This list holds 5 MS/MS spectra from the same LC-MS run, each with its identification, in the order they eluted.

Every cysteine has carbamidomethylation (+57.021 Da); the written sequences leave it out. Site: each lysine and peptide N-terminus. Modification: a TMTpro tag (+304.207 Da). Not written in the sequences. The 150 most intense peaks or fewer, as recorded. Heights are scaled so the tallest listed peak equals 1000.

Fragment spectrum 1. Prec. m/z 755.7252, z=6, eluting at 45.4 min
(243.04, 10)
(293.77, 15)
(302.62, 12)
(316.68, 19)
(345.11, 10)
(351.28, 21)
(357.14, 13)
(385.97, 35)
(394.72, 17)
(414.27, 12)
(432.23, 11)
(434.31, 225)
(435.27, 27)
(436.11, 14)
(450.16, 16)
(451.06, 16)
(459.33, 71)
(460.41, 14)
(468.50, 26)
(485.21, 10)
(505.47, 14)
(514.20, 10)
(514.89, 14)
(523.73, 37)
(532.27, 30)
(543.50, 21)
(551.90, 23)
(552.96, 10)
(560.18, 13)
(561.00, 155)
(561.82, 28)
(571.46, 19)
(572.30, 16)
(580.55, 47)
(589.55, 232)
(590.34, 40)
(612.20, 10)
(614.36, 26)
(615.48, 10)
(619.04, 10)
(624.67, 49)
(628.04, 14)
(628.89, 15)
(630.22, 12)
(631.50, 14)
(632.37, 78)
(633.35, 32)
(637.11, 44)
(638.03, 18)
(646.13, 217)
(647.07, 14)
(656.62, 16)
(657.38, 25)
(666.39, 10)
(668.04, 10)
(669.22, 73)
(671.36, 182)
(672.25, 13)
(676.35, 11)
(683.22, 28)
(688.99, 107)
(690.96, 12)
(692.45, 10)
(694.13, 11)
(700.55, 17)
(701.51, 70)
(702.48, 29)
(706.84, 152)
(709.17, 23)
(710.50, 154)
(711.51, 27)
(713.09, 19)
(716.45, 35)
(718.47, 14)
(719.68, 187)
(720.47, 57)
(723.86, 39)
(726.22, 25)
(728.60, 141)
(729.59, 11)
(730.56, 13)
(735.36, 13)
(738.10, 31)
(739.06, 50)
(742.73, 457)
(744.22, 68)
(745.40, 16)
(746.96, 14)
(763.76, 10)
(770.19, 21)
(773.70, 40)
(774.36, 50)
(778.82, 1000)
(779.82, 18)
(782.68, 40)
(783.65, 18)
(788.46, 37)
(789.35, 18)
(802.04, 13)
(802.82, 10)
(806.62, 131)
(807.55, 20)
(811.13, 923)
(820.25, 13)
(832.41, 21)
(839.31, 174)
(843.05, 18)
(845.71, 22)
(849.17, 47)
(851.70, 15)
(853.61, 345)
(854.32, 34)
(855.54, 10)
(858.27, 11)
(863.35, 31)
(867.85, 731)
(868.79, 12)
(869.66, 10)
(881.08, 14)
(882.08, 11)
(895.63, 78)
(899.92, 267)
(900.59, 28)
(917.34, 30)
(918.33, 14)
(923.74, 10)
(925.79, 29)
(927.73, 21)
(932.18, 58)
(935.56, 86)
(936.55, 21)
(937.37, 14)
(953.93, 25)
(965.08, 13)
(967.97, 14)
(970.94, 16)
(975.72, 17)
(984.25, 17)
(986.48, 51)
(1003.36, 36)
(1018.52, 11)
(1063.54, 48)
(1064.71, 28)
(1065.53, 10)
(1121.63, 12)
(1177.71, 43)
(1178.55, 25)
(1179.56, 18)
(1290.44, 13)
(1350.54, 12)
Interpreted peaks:
b1 +E	434.31
b3 +PT	632.37
b4 +S	719.68
b5 +S	806.62
b6 +E	935.56
b7 +Q	1063.54
b8^2+ +G	561.00
b9 +G	1177.71
b10^2+ +L	646.13
b11^2+ +E	710.50
b14^2+ +GSG	811.13
b4-18	701.51
b5-18	788.46
y2-18 or b9^2+	589.55
b1 isotope	435.27
b3 isotope	633.35
b4-18 isotope	702.48
b5-18 isotope	789.35
b5 isotope	807.55
b6 isotope	936.55
b7 isotope	1064.71
b9 isotope	1178.55
Top candidate: EPTSSEQGGLEGSGSAAGEGKPALSEEERQEQTKR - very likely
Monoisotopic mass: 4528.3099 Da | Explained intensity: 31% | Cleavages seen: 11 of 34 | Residues whose order the peaks leave open: P2-T3, G12-G14, S15-R35

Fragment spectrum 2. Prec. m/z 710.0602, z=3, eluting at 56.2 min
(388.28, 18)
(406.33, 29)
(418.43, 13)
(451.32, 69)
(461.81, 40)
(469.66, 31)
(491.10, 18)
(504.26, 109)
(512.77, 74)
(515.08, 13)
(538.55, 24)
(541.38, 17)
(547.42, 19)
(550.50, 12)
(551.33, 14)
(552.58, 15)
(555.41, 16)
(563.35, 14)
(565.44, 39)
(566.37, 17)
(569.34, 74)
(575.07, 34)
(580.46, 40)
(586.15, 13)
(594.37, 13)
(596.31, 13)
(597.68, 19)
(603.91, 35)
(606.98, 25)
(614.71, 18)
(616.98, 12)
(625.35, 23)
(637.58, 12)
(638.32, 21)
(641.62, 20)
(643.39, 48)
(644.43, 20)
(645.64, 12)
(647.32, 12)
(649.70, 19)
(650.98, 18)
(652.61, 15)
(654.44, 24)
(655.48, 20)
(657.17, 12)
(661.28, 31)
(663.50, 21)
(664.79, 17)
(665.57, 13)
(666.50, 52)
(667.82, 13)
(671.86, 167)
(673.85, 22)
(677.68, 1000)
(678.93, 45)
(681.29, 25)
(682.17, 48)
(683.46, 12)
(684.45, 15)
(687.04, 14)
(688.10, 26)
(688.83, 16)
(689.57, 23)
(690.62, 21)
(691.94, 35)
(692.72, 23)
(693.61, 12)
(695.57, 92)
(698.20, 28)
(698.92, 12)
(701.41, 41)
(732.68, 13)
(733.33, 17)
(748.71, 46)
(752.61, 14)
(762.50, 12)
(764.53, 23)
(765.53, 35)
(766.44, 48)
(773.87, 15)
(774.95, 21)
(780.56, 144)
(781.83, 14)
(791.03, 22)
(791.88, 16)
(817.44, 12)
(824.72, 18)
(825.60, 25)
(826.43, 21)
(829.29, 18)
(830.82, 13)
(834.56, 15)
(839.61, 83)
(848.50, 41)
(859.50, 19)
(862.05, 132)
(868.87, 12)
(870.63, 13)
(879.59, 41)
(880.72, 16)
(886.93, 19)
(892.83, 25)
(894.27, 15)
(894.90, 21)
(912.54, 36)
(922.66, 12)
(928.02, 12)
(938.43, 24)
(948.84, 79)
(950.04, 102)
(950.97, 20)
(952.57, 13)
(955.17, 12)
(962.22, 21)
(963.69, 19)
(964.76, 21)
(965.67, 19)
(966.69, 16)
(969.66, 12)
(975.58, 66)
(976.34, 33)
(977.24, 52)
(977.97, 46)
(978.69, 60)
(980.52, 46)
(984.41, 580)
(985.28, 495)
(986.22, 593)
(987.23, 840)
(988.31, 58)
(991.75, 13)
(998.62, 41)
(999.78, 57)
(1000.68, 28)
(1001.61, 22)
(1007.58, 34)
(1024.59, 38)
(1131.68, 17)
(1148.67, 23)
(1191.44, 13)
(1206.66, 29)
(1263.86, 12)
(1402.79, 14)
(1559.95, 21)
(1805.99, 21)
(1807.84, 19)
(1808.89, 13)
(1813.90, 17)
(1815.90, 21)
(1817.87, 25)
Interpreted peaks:
y1 +K	451.32
y2 +E	580.46
y3 +W	766.44
y6 +PER	1148.67
y7^2+ +T	625.35
y10 +PVN	1559.95
y10^2+	780.56
y11^2+ +Y	862.05
b1 +T	406.33
b2 +Y	569.34
b3 +P	666.50
b4 +V	765.53
b5 +N	879.59
b6 +T	980.52
b8 +PE	1206.66
b8^2+	603.91
b10^2+ +RW	774.95
b11^2+ +E	839.61
a3	638.32
b5 isotope	880.72
Top candidate: TYPVNTPERWEK - very likely
Monoisotopic mass: 2127.1610 Da | Explained intensity: 13% | Cleavages seen: 10 of 11 | Residues whose order the peaks leave open: P7-E8

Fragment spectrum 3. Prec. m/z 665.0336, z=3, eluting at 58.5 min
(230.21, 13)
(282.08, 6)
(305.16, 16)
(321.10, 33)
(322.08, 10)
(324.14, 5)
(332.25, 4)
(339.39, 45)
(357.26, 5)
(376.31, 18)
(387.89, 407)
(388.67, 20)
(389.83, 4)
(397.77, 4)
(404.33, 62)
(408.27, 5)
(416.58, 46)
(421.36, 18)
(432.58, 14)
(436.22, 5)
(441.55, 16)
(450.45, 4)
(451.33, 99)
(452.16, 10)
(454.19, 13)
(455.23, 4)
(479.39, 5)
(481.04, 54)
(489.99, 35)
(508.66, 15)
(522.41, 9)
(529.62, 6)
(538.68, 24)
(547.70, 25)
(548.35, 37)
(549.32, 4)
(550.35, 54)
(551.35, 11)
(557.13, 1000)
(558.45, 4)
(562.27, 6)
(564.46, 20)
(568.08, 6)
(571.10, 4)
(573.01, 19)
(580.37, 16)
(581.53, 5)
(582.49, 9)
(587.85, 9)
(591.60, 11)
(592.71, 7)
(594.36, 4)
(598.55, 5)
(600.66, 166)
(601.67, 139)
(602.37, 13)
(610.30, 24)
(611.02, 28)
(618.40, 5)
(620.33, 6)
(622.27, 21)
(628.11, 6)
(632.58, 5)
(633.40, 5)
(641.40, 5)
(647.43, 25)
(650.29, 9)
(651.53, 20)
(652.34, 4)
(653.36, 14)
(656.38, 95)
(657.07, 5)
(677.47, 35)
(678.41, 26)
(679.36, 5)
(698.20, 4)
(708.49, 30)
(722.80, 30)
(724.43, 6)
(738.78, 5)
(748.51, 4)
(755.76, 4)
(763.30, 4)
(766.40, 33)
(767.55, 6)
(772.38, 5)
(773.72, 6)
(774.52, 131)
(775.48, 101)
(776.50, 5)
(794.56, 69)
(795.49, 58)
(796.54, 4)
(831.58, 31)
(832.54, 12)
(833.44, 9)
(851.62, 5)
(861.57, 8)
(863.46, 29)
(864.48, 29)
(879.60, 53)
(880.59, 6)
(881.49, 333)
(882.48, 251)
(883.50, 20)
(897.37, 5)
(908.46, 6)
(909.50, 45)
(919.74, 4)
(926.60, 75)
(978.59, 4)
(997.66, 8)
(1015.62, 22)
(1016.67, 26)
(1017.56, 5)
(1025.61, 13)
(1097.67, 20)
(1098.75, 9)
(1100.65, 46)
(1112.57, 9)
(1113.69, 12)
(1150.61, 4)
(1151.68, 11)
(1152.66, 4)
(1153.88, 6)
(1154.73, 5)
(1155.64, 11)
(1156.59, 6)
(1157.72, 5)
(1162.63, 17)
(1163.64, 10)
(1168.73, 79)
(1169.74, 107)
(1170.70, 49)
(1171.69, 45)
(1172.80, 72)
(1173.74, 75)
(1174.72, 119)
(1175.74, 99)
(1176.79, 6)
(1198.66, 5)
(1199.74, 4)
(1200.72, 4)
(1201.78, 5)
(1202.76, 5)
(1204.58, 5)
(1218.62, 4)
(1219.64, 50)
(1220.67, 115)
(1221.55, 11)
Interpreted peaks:
y1 +K	451.33
y3 +PE	677.47
y3^2+	339.39
y4 +P	774.52
y4^2+	387.89
y5 +G	831.58
y7 +PS	1015.62
y8^2+ +P	557.13
y9^2+ +S	600.66
b3 +SSA	550.35
b4 +P	647.43
b5 +F	794.56
b6 +S	881.49
b7^2+ +P	489.99
b10 +PSG	1219.64
b10^2+	610.30
b6-18	863.46
y1 isotope	452.16
b3 isotope	551.35
y5 isotope	832.54
Top candidate: SSAPFSPPSGPPEK - near certain
Monoisotopic mass: 1992.0813 Da | Explained intensity: 47% | Cleavages seen: 9 of 13 | Residues whose order the peaks leave open: S1-A3, P8-S9, P12-E13

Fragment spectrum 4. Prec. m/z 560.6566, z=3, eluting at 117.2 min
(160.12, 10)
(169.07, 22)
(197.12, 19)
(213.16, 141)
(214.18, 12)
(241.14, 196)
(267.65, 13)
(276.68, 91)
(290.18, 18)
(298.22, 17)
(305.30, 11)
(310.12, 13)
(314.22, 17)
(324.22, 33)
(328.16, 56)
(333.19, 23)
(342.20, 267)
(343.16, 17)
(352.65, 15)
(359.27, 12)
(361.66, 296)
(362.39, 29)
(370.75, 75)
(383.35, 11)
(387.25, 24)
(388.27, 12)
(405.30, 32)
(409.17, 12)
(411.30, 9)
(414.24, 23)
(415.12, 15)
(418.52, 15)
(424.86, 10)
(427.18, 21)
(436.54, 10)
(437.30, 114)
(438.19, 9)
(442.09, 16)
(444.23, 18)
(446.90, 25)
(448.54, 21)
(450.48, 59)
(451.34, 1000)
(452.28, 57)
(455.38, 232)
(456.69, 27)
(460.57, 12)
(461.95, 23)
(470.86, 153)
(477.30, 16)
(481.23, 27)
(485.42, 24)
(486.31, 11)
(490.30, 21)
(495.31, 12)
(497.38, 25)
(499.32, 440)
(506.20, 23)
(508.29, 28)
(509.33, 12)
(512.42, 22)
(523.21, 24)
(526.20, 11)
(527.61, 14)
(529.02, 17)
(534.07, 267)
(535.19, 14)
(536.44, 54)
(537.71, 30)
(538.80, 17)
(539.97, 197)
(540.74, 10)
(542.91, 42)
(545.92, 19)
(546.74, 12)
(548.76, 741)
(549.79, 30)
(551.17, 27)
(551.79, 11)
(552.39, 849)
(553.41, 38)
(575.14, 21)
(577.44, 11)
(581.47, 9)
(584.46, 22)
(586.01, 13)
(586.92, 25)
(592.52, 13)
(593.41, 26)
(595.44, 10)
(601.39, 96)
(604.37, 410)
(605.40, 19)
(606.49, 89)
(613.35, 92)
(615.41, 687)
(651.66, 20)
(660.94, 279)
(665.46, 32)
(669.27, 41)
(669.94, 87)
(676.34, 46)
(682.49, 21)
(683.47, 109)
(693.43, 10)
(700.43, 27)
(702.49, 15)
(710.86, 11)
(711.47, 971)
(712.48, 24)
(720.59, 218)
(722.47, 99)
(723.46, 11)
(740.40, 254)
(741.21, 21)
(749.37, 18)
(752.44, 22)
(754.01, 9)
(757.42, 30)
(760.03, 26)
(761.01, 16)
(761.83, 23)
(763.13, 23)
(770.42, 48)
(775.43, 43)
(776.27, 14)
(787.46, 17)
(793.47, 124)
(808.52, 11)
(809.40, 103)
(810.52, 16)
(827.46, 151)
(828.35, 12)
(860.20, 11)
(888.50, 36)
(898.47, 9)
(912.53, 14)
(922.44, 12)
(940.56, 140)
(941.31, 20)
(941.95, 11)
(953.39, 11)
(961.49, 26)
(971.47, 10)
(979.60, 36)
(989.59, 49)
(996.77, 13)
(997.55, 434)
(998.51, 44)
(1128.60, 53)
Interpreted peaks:
y1 +K	451.34
y2 +T	552.39
y2^2+	276.68
y4 +TS	740.40
y4^2+	370.75
y6 +QE	997.55
y6^2+	499.32
b4	683.47
b4^2+	342.20
b6 +QE	940.56
b6^2+	470.86
b8 +TS	1128.60
b9^2+ +T	615.41
y4-18	722.47
y6-18	979.60
b4-18	665.46
b5-18	793.47
b9-18^2+	606.49
y1 isotope	452.28
y2 isotope	553.41
y4-18 isotope	723.46
y4 isotope	741.21
y6 isotope	998.51
Top candidate: LAGHQETSTK - very likely
Monoisotopic mass: 1678.9499 Da | Explained intensity: 43% | Cleavages seen: 4 of 9 | Residues whose order the peaks leave open: L1-H4, Q5-E6, T7-S8

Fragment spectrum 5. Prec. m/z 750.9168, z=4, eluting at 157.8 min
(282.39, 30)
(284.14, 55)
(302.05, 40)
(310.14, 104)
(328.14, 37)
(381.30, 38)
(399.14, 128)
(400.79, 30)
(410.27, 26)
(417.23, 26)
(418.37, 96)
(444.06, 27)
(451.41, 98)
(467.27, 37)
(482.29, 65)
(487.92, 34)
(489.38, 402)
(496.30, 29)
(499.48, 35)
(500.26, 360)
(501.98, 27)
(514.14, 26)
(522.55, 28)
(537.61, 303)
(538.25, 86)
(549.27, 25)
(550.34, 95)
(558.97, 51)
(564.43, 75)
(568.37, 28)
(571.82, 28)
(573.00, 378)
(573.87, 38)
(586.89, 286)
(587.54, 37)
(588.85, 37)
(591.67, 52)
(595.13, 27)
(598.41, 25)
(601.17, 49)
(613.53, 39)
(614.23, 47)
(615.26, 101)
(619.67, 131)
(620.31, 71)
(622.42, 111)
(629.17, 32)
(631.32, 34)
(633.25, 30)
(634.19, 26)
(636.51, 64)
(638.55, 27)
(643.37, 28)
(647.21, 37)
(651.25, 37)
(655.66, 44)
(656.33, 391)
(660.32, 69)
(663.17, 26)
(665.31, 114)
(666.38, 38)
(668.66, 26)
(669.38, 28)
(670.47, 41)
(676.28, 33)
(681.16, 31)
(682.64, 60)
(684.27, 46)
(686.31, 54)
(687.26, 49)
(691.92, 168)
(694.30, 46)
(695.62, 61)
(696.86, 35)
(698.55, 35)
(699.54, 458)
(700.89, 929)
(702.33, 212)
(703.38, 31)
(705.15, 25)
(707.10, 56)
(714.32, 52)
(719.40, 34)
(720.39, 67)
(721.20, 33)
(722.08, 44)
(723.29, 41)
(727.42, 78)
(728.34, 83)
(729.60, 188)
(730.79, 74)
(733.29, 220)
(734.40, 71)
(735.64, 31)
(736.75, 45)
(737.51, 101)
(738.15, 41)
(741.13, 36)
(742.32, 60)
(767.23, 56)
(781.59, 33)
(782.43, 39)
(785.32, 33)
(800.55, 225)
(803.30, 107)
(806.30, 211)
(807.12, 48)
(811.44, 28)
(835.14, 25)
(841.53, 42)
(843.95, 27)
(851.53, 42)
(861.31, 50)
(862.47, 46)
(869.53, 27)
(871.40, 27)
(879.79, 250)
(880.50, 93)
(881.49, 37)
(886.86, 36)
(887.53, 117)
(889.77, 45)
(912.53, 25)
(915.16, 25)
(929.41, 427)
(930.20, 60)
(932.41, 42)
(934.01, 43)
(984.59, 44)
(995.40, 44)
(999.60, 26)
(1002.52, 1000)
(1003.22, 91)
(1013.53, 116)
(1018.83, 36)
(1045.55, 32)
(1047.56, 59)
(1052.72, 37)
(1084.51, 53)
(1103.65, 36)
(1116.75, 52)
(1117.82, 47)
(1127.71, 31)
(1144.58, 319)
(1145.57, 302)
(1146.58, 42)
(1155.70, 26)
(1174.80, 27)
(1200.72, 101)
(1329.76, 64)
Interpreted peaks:
y6	660.32
y9 +ANS	932.41
y10 +D	1047.56
y11 +P	1144.58
y11^2+	573.00
y12^2+ +V	622.42
b1 +L	418.37
b4 +FTH	803.30
b7 +TIV	1116.75
b12^2+	806.30
b13^2+ +F	879.79
b14^2+ +V	929.41
a2	537.61
Top candidate: LFTHTIVPGQVLFVPDANSPSSTLR - near certain
Monoisotopic mass: 2999.6405 Da | Explained intensity: 18% | Cleavages seen: 9 of 24 | Residues whose order the peaks leave open: F2-H4, T5-V7, P8-L12, A17-S19, P20-R25

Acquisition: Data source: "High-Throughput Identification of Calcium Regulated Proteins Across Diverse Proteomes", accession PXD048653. The sample was prepared from Homo sapiens. Proteome integral solubility alteration (PISA) thermal stability assays were used to find proteins whose thermostability changes with calcium, across human cell lysate, yeast lysate and mouse mitochondria. In these runs, HEK293T lysates treated with EGTA, calcium, magnesium or calcium plus magnesium were heated over a 42-62 °C gradient, and the soluble fractions were TMTpro-multiplexed and fractionated. HEK293T lysate mixed with EGTA, CaCl2, MgCl2 or both, heated 42-62 °C, soluble fraction collected; reduced, alkylated, SP3 cleanup, LysC/trypsin digestion, TMTpro labelling, fractionation; Orbitrap Eclipse LC-MS/MS. The sample: strain: HEK293T; material: cell lysate, soluble fraction after heating; treatment: thermal gradient 42-62 °C (PISA); fraction: 3. The digesting enzyme was trypsin. Mass spectrometer Orbitrap Eclipse, fragmentation CID. Low-resolution MS/MS; allow 0.5 m/z on fragment masses.